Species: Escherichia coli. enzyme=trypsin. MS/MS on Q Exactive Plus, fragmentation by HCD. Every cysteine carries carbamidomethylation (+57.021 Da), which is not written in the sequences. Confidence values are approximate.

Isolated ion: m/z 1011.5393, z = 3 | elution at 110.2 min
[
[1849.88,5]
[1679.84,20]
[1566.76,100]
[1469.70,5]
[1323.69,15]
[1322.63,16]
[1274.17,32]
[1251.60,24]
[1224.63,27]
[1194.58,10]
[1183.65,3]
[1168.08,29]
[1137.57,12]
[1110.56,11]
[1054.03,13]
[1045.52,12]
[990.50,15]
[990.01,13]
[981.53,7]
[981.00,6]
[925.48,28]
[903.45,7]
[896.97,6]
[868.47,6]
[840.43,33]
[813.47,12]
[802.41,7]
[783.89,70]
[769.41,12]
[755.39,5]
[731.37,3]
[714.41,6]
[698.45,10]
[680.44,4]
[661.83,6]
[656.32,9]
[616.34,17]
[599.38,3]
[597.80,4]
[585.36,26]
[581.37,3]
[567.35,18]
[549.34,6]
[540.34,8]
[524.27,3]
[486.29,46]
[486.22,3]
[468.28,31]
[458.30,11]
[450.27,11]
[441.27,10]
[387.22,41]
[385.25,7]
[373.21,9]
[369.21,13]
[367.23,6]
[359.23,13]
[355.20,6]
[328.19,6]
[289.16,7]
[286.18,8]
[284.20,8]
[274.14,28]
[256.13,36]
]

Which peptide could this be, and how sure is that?
TTALVVIDLQEGILPFAGGPHTADEVVNR
Estimated probability: 99%
Other contenders: none close

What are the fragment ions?
289.16: y2, 616.34: y5, 731.37: y6, 802.41: y7, 903.45: y8, 1137.57: y10, 1194.58: y11, 597.80: y11++, 1251.60: y12, 1322.63: y13, 661.83: y13++, 1469.70: y14, 1566.76: y15, 783.89: y15++, 1679.84: y16, 840.43: y16++, 896.97: y17++, 925.48: y18++, 990.01: y19++, 1054.03: y20++, 1110.56: y21++, 1168.08: y22++, 1224.63: y23++, 1274.17: y24++, 1323.69: y25++, 274.14: b3, 387.22: b4, 486.29: b5, 585.36: b6, 698.45: b7, 813.47: b8, 1183.65: b11, 981.00: y19-H2O++, 1045.52: y20-NH3++, 256.13: b3-H2O, 369.21: b4-H2O, 468.28: b5-H2O, 567.35: b6-H2O, 680.44: b7-H2O, 359.23: a4, 458.30: a5, 284.20: int(ALV), 286.18: int(TAL), 328.19: int(VID), 385.25: int(TALV), 441.27: int(VIDL), 486.22: int(DLQE)

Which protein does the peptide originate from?
Uncharacterized isochorismatase family protein YecD (yecD, P0ADI8), residues 8 to 36.

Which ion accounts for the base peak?
It is y15 at m/z 1566.76: the last 15 residues (PFAGGPHTADEVVNR), charge 1+.